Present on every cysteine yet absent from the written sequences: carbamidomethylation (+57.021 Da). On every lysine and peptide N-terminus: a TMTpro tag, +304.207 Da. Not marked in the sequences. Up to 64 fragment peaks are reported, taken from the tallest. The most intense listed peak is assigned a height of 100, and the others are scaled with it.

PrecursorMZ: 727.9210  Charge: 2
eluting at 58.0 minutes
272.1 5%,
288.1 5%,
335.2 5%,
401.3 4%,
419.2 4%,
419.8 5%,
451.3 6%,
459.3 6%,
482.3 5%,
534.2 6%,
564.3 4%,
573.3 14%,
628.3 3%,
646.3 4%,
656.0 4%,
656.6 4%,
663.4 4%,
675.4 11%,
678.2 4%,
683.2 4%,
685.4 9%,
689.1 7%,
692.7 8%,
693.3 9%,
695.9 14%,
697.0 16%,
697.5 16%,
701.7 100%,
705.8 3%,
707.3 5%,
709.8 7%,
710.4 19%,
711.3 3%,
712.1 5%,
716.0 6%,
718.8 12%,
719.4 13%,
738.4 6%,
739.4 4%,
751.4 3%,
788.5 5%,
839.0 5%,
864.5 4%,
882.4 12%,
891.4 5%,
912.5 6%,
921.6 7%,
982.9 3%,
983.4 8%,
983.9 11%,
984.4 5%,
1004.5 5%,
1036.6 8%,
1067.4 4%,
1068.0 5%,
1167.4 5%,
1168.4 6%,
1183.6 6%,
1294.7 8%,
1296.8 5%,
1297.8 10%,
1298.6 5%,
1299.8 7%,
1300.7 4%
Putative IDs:
- NDEVELK: good
Formula: C51[13C]14H109N11[15N]4O21
Theoretical neutral mass: 1453.8274 Da
Error: +0.1 ppm
Explained intensity: 15%
Bond coverage: 5 of 6
Protein: Aminodeoxychorismate synthase (KY5_4095, A0A291QCC3)
Organism: Streptomyces formicae
Labelled peaks:
272.1 5% = ?,
288.1 5% = ?,
335.2 5% = ?,
401.3 4% = ?,
419.2 4% = b1,
419.8 5% = ?,
451.3 6% = y1,
459.3 6% = ?,
482.3 5% = ?,
534.2 6% = b2,
564.3 4% = y2,
573.3 14% = ?,
628.3 3% = ?,
646.3 4% = b3-NH3,
656.0 4% = ?,
656.6 4% = ?,
663.4 4% = ?,
675.4 11% = y3-H2O,
678.2 4% = ?,
683.2 4% = ?,
685.4 9% = ?,
689.1 7% = ?,
692.7 8% = ?,
693.3 9% = y3,
695.9 14% = ?,
697.0 16% = ?,
697.5 16% = ?,
701.7 100% = ?,
705.8 3% = ?,
707.3 5% = ?,
709.8 7% = ?,
710.4 19% = ?,
711.3 3% = ?,
712.1 5% = ?,
716.0 6% = ?,
718.8 12% = p-H2O++,
719.4 13% = ?,
738.4 6% = ?,
739.4 4% = ?,
751.4 3% = ?,
788.5 5% = ?,
839.0 5% = ?,
864.5 4% = ?,
882.4 12% = ?,
891.4 5% = b5,
912.5 6% = ?,
921.6 7% = y5,
982.9 3% = ?,
983.4 8% = ?,
983.9 11% = ?,
984.4 5% = ?,
1004.5 5% = b6,
1036.6 8% = y6,
1067.4 4% = ?,
1068.0 5% = ?,
1167.4 5% = ?,
1168.4 6% = ?,
1183.6 6% = ?,
1294.7 8% = ?,
1296.8 5% = ?,
1297.8 10% = ?,
1298.6 5% = ?,
1299.8 7% = ?,
1300.7 4% = ?

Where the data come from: Sample source (organism): Streptomyces formicae. Recorded for this sample: material: whole-cell biomass; medium: SFM agar; time: 5 days growth. Digested with trypsin. Precursors were fragmented using CID; instrument: Orbitrap Eclipse. Fragment tolerance: 0.5 m/z.